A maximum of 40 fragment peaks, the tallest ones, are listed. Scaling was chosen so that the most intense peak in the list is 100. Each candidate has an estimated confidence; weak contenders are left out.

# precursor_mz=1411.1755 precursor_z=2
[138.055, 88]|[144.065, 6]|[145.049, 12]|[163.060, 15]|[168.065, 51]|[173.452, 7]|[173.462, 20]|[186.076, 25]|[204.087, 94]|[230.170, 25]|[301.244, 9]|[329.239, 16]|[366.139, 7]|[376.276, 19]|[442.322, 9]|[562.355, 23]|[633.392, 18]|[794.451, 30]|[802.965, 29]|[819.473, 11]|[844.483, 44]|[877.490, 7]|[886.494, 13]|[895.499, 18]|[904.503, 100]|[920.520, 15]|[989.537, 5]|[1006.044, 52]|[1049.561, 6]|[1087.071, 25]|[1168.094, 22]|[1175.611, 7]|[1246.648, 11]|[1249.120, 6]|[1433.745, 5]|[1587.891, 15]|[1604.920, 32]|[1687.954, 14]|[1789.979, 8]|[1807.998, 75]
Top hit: [TMT6plex]-VIN[Glycan:HexNAc2Hex5]ETWAWK[TMT6plex] (prob. 0.90)
Mods: a TMT 6/10/11-plex tag on the N-terminus, an N-glycan of composition HexNAc2Hex5 on N3 and a TMT 6/10/11-plex tag on K9
Theoretical neutral mass: 2820.3357 Da
Matched intensity: 77%
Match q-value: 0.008
Protein: Hypoxia up-regulated protein 1 (HYOU1, Q9Y4L1)
Neutral mass: 2820.336 Da
Stretches of unproven order: none
Annotated peaks: y1 = 376.276, y2 = 562.355, y3 = 633.392, y4 = 819.473, y5 = 920.520, y6 = 1049.561, b1 = 329.239, b2 = 442.322, a1 = 301.244, HexNAc fragment oxonium = 138.055, HexNAc fragment oxonium = 144.065, HexNAc-2H2O oxonium = 168.065, HexNAc-H2O oxonium = 186.076, HexNAc oxonium = 204.087, HexHexNAc oxonium = 366.139, Y0++ = 802.965, Y1++ = 904.503, Y2++ = 1006.044, Y3++ = 1087.071, Y4++ = 1168.094, Y5++ = 1249.120, Y0 = 1604.920, Y1 = 1807.998, cleaved tag = 230.170

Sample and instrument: The sample material stems from Homo sapiens. Sample details: material: sperm from semen; clinical group: normal. The protein sample was treated with trypsin for digestion. MS/MS on Orbitrap Fusion, fragmentation by HCD.